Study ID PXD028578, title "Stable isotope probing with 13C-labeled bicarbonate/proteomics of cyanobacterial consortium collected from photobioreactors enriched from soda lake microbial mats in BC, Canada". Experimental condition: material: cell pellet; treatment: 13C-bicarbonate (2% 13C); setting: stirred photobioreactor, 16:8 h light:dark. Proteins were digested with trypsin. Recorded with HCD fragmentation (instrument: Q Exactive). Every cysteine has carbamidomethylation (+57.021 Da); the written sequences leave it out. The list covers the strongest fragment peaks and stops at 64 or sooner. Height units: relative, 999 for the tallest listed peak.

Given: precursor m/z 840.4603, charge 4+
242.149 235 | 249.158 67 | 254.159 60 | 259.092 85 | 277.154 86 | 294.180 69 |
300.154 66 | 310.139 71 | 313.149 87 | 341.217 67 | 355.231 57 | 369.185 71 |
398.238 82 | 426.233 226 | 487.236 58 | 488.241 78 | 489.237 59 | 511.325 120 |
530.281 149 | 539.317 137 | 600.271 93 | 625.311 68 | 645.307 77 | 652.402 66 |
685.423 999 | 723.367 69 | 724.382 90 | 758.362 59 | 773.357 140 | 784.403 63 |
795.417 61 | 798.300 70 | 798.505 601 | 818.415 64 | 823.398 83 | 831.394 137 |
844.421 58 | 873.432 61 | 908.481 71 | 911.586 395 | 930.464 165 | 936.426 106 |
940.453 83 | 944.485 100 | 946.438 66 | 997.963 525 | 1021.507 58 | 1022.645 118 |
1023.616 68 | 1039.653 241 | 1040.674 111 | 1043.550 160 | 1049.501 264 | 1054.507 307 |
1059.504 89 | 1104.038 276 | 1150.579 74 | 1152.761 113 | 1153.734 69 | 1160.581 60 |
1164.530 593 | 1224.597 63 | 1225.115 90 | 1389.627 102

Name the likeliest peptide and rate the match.
1. RPDFEQYIDPQKQYADIVIQILPTNLIK - 0.99

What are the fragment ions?
242.149 is IQ internal, 249.158 is YI-28 internal, 254.159 is b2, 277.154 is YI internal, 300.154 is ADI internal, 313.149 is PTN internal, 341.217 is VIQ internal, 355.231 is IQI internal, 369.185 is b3, 426.233 is LPTN internal, 511.325 is y9-18^2, 539.317 is PTNLI internal, 645.307 is b5, 685.423 is y6, 773.357 is b6, 798.505 is y7, 823.398 is b13^2, 911.586 is y8, 936.426 is b7, 940.453 is b15^2, 997.963 is b16^2, 1021.507 is a8, 1039.653 is y9, 1049.501 is b8, 1054.507 is b17^2, 1104.038 is b18^2, 1160.581 is b19^2, 1164.530 is b9, 1224.597 is b20^2, 1389.627 is b11